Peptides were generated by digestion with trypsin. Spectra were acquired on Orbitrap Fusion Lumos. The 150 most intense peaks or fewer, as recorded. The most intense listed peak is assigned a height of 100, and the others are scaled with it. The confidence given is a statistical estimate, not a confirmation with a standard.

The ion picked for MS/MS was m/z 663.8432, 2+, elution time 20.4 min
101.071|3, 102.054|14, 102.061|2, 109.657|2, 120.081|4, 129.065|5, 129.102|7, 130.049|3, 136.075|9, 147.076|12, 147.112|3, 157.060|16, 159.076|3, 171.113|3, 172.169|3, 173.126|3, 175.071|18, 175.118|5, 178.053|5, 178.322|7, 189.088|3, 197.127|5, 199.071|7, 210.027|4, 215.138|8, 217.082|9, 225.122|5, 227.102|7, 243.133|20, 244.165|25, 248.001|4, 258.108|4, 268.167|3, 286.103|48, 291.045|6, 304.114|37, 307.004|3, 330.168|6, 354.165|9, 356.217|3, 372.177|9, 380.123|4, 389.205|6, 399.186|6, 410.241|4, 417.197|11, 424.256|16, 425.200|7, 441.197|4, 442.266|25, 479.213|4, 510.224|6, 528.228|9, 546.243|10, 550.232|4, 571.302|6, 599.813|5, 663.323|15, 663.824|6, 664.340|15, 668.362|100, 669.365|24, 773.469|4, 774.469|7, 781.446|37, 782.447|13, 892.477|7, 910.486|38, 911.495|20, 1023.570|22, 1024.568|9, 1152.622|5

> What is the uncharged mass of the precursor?
1325.672 Da, calculated as (m/z − 1.00728) × 2.

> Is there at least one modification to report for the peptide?
No, none.

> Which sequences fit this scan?
1) SSELELPEPTPK	99%

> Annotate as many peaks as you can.
102.054 E immonium, 129.102 y1-H2O, 147.076 a2, 147.112 y1, 157.060 b2-H2O, 175.071 b2, 189.088 internal SE-CO, 199.071 internal SE-H2O, 215.138 internal EL-CO, 217.082 internal SE, 225.122 internal EL-H2O, 227.102 internal PE, 243.133 internal EL, 244.165 y2, 286.103 b3-H2O, 304.114 b3, 330.168 internal SEL, 354.165 internal ELE-H2O, 356.217 internal LEL, 372.177 internal ELE, 389.205 a4, 399.186 b4-H2O, 417.197 b4, 424.256 y4-H2O, 425.200 internal PEPT, 442.266 y4, 528.228 b5-H2O, 546.243 b5, 571.302 y5, 668.362 y6, 669.365 y6 isotope, 781.446 y7, 782.447 y7 isotope, 892.477 y8-H2O, 910.486 y8, 911.495 y8 isotope, 1023.570 y9, 1024.568 y9 isotope, 1152.622 y10